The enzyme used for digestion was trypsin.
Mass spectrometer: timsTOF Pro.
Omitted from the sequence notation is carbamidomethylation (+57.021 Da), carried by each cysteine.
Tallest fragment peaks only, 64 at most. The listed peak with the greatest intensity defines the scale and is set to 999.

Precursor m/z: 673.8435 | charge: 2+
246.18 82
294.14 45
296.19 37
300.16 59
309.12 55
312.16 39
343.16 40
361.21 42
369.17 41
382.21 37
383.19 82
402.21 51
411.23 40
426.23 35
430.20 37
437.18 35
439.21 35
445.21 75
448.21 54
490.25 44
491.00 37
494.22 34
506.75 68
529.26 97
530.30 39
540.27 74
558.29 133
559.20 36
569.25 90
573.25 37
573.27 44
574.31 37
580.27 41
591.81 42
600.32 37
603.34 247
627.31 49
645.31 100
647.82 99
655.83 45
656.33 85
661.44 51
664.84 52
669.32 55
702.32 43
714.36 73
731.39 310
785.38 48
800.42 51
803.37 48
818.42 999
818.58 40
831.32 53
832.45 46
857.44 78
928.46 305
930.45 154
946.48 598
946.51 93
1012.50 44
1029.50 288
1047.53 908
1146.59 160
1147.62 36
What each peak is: 246.18 -> y2 +VK, 361.21 -> y3 +D, 490.25 -> y4 +E, 603.34 -> y5 +L, 731.39 -> y6 +Q, 818.42 -> y7 +S, 946.48 -> y8 +Q, 1047.53 -> y9 +T, 1146.59 -> y10 +V, 300.16 -> b3 +EAV, 529.26 -> b5 +TQ, 857.44 -> b8 +SQL, 714.36 -> y6-NH3, 800.42 -> y7-H2O, 928.46 -> y8-H2O, 1029.50 -> y9-H2O, 600.32 -> y11-H2O++, 383.19 -> b4-H2O, 664.84 -> prec-H2O++, 445.21 -> internal TQSQ
Proposed peptide: EAVTQSQLEDVK (99%)
Formula: C56H95N15O23; Calculated mass: 1345.6725 Da; Error: -0.1 ppm; Explained intensity: 66%; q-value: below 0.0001